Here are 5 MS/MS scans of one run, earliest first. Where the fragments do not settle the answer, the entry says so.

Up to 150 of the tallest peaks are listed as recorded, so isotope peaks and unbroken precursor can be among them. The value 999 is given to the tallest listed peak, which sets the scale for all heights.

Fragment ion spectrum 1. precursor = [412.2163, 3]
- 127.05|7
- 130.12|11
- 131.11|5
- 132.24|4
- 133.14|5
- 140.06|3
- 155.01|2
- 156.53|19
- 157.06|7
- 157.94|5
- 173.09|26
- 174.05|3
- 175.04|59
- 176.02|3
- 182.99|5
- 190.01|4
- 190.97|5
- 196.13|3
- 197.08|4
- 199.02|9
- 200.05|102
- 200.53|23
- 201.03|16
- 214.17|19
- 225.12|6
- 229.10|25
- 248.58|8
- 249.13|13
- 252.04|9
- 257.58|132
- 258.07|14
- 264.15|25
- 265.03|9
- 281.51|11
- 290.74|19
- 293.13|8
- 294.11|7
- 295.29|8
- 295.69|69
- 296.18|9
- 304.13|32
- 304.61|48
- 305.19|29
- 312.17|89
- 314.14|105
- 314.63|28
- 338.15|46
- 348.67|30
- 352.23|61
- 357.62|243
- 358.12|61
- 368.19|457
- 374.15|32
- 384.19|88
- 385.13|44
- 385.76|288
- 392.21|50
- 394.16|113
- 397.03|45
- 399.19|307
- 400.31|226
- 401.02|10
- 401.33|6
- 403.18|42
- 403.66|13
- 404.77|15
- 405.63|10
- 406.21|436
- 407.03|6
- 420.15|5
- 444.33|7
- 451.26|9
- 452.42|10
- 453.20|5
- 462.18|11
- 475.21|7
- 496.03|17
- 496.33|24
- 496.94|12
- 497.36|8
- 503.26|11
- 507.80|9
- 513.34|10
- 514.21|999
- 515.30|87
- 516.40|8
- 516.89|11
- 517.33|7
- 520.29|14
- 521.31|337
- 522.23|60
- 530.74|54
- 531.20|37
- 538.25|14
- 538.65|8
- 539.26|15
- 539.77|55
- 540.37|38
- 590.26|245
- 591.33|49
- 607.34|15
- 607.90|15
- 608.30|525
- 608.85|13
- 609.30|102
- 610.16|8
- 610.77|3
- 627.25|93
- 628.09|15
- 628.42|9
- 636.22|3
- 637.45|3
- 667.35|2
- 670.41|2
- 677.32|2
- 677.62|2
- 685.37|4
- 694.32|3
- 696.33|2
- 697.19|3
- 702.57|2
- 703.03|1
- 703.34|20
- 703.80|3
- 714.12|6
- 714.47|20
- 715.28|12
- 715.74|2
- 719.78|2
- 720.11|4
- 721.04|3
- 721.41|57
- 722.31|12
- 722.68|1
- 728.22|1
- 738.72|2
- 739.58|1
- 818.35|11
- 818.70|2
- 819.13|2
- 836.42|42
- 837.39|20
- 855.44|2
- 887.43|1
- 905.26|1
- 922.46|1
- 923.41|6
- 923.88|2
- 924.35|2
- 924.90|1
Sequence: (tmtpro)-SESLN(deam)SHR
Confidence: 0.99
Not ruled out: -
Explained intensity: 61%
Neutral mass: 1233.627 Da
What each peak is:
175.04,y1
312.17,y2
399.19,y3
200.05,y3++
514.21,y4
257.58,y4++
627.25,y5
314.14,y5++
714.47,y6
357.62,y6++
392.21,b1
521.31,b2
608.30,b3
721.41,b4
836.42,b5
530.74,b7++
348.67,y6-H2O++
590.26,b3-H2O
703.34,b4-H2O
352.23,b4-H2O++
406.21,precursor-H2O+++
515.30,y4 13C
522.23,b2 13C
591.33,b3-H2O 13C
628.09,y5 13C
715.28,y6 13C
722.31,b4 13C
837.39,b5 13C

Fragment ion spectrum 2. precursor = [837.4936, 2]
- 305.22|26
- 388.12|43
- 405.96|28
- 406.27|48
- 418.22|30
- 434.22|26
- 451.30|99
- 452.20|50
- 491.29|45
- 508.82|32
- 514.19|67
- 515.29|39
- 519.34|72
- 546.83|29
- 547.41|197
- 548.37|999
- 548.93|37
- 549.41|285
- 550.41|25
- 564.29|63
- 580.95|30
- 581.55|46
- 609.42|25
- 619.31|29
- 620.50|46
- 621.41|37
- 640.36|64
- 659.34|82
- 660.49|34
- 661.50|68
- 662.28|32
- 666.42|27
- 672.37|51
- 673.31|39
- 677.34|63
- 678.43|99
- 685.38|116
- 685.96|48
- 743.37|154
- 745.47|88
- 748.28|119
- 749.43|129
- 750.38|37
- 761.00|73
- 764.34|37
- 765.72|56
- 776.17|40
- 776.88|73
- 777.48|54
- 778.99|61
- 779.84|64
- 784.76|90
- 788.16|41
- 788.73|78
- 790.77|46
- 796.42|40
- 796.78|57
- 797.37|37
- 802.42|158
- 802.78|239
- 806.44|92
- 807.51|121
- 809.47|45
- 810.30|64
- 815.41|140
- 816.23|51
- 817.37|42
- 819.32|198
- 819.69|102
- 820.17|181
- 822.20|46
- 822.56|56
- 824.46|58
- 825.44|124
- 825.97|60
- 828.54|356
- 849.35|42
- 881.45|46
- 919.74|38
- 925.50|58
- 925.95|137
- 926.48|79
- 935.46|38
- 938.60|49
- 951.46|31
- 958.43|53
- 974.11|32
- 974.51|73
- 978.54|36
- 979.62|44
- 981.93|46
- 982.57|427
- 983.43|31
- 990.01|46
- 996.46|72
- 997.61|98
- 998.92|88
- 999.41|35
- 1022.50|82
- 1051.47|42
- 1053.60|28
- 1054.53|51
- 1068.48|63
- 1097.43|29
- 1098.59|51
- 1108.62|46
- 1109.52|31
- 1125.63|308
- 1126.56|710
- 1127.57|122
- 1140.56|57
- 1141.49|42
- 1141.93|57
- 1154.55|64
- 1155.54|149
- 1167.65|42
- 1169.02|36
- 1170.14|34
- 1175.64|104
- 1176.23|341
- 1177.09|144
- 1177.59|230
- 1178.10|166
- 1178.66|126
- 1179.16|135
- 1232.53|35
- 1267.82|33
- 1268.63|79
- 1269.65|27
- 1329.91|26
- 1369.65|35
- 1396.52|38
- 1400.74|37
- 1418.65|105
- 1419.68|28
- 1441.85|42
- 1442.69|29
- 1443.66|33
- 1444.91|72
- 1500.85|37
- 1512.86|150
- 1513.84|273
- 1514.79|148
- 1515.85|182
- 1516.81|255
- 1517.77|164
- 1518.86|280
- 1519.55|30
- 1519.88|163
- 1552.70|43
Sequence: (tmtpro)-TLTQTFEPK(tmtpro) as its M+1 isotope
Confidence: 0.95
Not ruled out: -
Explained intensity: 19%
Neutral mass: 1672.973 Da (M+1 peak)
What each peak is:
451.30,y1
548.37,y2
677.34,y3
824.46,y4
925.50,y5
1053.60,y6
1154.55,y7
1267.82,y8
406.27,b1
519.34,b2
620.50,b3
748.28,b4
849.35,b5
996.46,b6
1125.63,b7
659.34,y3-H2O
806.44,y4-H2O
807.51,y4-NH3
978.54,b6-H2O
979.62,b6-NH3
1108.62,b7-NH3
491.29,a2
1109.52,b7-NH3 13C

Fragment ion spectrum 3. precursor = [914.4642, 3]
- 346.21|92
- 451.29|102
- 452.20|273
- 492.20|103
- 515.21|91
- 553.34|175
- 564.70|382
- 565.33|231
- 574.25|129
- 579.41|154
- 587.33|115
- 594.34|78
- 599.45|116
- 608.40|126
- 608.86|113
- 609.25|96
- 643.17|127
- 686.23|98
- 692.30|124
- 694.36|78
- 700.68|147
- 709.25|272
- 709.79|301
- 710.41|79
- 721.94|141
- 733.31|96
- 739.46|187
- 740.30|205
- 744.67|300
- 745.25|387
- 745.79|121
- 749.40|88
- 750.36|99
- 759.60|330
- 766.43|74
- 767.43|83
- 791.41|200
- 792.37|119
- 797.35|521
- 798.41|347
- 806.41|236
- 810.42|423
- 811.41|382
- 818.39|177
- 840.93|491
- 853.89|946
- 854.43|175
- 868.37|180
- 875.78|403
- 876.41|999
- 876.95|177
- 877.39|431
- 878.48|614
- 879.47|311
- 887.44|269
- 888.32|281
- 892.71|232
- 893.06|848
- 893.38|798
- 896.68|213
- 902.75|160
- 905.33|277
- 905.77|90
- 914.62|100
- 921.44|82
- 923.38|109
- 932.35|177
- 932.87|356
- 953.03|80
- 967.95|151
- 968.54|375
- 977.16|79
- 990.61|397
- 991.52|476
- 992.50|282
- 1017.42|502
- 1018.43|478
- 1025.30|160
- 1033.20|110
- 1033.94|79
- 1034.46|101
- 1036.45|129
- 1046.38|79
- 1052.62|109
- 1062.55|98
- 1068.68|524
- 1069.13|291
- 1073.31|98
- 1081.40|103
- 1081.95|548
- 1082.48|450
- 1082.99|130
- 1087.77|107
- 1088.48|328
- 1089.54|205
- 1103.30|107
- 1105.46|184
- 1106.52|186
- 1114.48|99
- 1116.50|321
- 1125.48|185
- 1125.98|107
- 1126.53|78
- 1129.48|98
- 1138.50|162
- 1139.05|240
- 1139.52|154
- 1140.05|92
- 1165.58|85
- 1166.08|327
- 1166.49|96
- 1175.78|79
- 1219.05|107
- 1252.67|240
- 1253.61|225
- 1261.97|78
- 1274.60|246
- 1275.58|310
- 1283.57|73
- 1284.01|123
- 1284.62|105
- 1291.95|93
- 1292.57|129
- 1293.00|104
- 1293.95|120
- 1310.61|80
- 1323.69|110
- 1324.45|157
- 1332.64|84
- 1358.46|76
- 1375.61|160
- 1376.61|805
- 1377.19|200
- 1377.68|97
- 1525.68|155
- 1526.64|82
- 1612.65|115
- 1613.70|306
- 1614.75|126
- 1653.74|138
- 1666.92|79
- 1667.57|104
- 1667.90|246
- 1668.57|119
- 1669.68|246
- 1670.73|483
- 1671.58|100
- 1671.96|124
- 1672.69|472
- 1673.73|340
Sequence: (tmtpro)-TTLEEIHSSDAFDLANLSVAM(ox)R as its M+1 isotope
Confidence: 0.99
Not ruled out: -
Explained intensity: 22%
Neutral mass: 2740.371 Da (M+1 peak)
What each peak is:
492.20,y4
579.41,y5
692.30,y6
806.41,y7
990.61,y9
1105.46,y10
1252.67,y11
1323.69,y12
1525.68,y14
1612.65,y15
749.40,b4
878.48,b5
991.52,b6
564.70,b7++
608.40,b8++
745.25,b11++
818.39,b12++
876.41,b13++
932.87,b14++
967.95,b15++
1025.30,b16++
1081.95,b17++
1283.57,b21++
1284.62,b9-H2O
879.47,b5 13C
992.50,b6 13C
1253.61,y11 13C
1526.64,y14 13C

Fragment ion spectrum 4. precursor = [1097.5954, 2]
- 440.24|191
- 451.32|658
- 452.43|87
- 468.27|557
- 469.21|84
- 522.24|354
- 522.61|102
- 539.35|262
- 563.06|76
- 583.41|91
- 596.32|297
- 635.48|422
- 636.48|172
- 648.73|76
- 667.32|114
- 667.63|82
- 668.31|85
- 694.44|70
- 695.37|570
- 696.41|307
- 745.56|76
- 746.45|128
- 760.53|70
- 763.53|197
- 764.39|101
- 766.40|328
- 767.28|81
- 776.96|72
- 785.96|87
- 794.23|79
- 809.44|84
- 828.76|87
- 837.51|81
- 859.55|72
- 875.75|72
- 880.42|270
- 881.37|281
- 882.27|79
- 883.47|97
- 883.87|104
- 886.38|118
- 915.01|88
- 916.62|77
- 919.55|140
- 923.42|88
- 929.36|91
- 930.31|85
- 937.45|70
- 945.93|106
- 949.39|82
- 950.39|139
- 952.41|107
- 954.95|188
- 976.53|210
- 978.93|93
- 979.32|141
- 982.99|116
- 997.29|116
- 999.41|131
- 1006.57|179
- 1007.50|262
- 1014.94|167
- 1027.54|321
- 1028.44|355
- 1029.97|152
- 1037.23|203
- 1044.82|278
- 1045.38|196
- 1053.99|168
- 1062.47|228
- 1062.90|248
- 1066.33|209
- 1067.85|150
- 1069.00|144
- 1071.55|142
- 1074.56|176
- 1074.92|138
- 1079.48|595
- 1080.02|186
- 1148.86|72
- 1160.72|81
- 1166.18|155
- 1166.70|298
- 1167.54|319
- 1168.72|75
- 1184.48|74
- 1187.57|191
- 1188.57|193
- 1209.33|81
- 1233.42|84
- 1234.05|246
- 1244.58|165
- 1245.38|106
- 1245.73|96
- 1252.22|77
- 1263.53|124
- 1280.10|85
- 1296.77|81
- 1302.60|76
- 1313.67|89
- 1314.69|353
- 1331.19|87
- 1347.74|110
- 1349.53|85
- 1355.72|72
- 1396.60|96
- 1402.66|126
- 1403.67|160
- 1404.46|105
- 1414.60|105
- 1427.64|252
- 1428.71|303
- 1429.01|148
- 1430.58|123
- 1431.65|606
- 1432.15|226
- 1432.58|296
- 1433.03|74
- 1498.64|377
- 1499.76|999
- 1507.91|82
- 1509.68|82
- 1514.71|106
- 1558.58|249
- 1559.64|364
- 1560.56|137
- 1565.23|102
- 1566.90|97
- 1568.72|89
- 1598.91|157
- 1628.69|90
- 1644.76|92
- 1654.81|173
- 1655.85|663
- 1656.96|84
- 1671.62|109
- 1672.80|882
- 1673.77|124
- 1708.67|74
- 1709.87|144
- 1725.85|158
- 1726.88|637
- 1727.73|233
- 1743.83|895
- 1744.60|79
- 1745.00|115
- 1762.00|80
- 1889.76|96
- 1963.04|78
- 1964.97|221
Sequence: (tmtpro)-YAGVANFC(cam)GWQ(deam)LAK(tmtpro)
Confidence: 0.80
Not ruled out: (tmtpro)-YAGVAN(deam)FC(cam)GWQLAK(tmtpro) 0.05
Neutral mass: 2193.176 Da
What each peak is (best match):
451.32,y1
522.24,y2
635.48,y3
1007.50,y6
1167.54,y7
1314.69,y8
1428.71,y9
1499.76,y10
1598.91,y11
1655.85,y12
1726.88,y13
468.27,b1
539.35,b2
596.32,b3
695.37,b4
766.40,b5
880.42,b6
1027.54,b7
1187.57,b8
1244.58,b9
1430.58,b10
1559.64,b11
1672.80,b12
1743.83,b13
746.45,y4-H2O
1709.87,y13-NH3
1654.81,b12-H2O
1725.85,b13-H2O
440.24,a1
667.32,a4
452.43,y1 13C
469.21,b1 13C
636.48,y3 13C
696.41,b4 13C
767.28,b5 13C
1168.72,y7 13C
1560.56,b11 13C
1656.96,y12 13C
1673.77,b12 13C
1727.73,y13 13C

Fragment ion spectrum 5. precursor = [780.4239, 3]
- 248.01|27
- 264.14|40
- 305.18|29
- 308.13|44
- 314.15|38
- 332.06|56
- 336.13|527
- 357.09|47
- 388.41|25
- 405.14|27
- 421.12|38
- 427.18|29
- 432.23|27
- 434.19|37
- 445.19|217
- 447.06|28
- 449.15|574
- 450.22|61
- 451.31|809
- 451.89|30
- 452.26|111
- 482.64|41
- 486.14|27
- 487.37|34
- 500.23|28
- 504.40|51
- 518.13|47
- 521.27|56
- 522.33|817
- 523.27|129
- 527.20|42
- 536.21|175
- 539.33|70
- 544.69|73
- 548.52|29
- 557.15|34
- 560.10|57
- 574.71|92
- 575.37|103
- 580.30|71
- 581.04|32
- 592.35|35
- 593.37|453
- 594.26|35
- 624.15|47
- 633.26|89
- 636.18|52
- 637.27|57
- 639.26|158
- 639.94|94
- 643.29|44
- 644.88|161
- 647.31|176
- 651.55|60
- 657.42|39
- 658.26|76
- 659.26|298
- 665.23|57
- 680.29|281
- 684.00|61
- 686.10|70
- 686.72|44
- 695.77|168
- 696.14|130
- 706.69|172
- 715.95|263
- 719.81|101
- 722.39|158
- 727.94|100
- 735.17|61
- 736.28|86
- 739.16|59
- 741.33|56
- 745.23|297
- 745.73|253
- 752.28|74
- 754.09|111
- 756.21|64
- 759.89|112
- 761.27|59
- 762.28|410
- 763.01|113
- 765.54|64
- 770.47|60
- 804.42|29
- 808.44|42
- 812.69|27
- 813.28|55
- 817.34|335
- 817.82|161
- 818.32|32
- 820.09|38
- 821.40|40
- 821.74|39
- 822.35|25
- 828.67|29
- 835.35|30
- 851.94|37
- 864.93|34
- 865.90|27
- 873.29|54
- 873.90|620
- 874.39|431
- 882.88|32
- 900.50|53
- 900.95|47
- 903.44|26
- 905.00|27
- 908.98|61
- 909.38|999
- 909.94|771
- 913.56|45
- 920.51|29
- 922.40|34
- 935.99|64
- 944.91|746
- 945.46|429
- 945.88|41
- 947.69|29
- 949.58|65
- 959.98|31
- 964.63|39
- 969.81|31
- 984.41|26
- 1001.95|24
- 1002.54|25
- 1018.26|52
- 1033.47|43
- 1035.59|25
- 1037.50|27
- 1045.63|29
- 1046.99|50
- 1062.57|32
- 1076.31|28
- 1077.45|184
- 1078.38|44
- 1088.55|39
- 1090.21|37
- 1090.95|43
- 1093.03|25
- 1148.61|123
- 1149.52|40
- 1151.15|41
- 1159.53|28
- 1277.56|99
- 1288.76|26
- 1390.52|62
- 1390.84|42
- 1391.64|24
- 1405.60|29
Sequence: (tmtpro)-Q(deam)SDEQALAELQDLAAK(tmtpro)
Confidence: 0.95
Not ruled out: -
Explained intensity: 37%
Neutral mass: 2338.250 Da
What each peak is:
451.31,y1
522.33,y2
593.37,y3
821.40,y5
949.58,y6
1062.57,y7
521.27,b2
1077.45,b7
1148.61,b8
574.71,b8++
1277.56,b9
639.26,b9++
695.77,b10++
759.89,b11++
817.34,b12++
873.90,b13++
909.38,b14++
944.91,b15++
575.37,y3-H2O
523.27,y2 13C
594.26,y3 13C
1078.38,b7 13C
1149.52,b8 13C

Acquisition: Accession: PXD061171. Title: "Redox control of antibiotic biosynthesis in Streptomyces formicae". Taxon: Streptomyces formicae. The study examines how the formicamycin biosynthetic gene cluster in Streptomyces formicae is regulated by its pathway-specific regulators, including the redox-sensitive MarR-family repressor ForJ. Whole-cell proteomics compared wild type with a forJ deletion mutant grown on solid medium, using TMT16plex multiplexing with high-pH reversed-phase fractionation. The sample: material: whole-cell biomass; medium: SFM agar; time: 5 days growth. Protein cleavage by trypsin. The mass spectrometer used was Orbitrap Eclipse, with CID as the fragmentation method. Fragment masses are of low resolution, good to about 0.5 m/z.